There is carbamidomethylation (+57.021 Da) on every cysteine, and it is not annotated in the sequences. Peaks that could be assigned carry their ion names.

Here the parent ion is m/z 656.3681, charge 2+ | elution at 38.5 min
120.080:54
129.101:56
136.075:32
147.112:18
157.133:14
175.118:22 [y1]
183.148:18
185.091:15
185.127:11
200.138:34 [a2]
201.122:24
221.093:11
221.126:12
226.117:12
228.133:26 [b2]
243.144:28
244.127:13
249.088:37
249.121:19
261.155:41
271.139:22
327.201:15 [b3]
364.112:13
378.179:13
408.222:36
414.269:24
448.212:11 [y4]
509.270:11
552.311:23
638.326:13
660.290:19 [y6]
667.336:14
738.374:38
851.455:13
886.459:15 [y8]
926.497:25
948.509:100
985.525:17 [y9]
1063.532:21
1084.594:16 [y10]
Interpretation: NIVVLLPDTGDR - 0.99
Mods: none
Formula: C57H98N16O19
Calculated mass: 1310.7194 Da
Precursor mass error: +1.7 ppm
Share of listed intensity explained: 18%
Bond coverage: 6 of 11
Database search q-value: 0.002
Observed mass: 1310.722 Da
Apparently also in the isolation window: M(+15.99)TDPIADYLTR [z=2] - b2 (249.088), y4 (552.311), y5 (667.336), y6 (738.374), y7 (851.455), y8 (948.509), y9 (1063.532)

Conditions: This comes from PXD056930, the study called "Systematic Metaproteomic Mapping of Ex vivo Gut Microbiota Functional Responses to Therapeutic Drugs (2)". The study tests how 312 therapeutic compounds affect the metaproteomes of six ex vivo cultured human gut microbiota, looking at functional redundancy and antimicrobial resistance proteins. This deposit holds two label-free runs from the drug-screen plates. Conditions of this sample: organism: human gut metagenome; material: feces (ex vivo cultured gut microbiota). Digestion: trypsin. Spectra were acquired by HCD fragmentation; the instrument was Orbitrap Exploris 480.